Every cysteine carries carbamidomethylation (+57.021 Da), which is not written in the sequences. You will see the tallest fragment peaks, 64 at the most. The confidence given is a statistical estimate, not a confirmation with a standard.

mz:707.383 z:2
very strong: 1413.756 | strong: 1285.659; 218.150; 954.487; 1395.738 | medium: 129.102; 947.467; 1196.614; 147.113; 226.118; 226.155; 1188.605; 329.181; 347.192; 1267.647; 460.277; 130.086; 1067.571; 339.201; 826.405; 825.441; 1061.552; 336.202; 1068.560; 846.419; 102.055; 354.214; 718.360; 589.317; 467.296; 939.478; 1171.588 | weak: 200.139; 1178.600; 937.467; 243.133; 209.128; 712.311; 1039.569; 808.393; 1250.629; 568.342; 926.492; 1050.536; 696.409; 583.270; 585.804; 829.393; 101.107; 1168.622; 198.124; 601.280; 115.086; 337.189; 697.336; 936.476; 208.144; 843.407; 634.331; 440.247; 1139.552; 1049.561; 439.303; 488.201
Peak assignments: precursor (1413.756) | y11 (1285.659) | y2 (218.150) | b8 (954.487) | y1-18 (129.102) | y8 (947.467) | b10 (1196.614) | y1 (147.113) | int. PQ (226.118) | b2 (226.155) | y10 (1188.605) | y3-18 (329.181) | y3 (347.192) | b11 (1267.647) | y4 (460.277) | y1-17 (130.086) | b9 (1067.571) | int. PQL (339.201) | b7 (825.441) | b3-18 (336.202) | y7 (846.419) | imm E (102.055) | b3 (354.214) | y6 (718.360) | y5 (589.317) | b4 (467.296) | y10-17 (1171.588) | y2-18 (200.139) | b10-18 (1178.600) | b8-17 (937.467) | int. EL (243.133) | b2-17 (209.128) | a9 (1039.569) | b11-17 (1250.629) | b5 (568.342) | a8 (926.492) | b9-17 (1050.536) | b6 (696.409) | y10-18(2+) (585.804) | y7-17 (829.393) | a1 (101.107) | a10 (1168.622) | int. PQ-28 (198.124) | b3-17 (337.189) | b8-18 (936.476) | b2-18 (208.144) | b11(2+) (634.331) | int. PQLT (440.247) | b9-18 (1049.561) | a4 (439.303) | int. TQEE (488.201)
Proposed peptide: KPQLTQEELEAK, confident
Explained intensity: 87%
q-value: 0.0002
Precursor neutral mass: 1412.751 Da
Residues the ladder does not order: none

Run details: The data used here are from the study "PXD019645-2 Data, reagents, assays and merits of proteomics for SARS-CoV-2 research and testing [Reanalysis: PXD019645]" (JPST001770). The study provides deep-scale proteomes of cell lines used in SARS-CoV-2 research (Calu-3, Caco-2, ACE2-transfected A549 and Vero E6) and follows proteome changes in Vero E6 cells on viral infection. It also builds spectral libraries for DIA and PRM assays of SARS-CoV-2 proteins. Proteins were cut into peptides with trypsin. For these measurements the instrument was Orbitrap Fusion Lumos.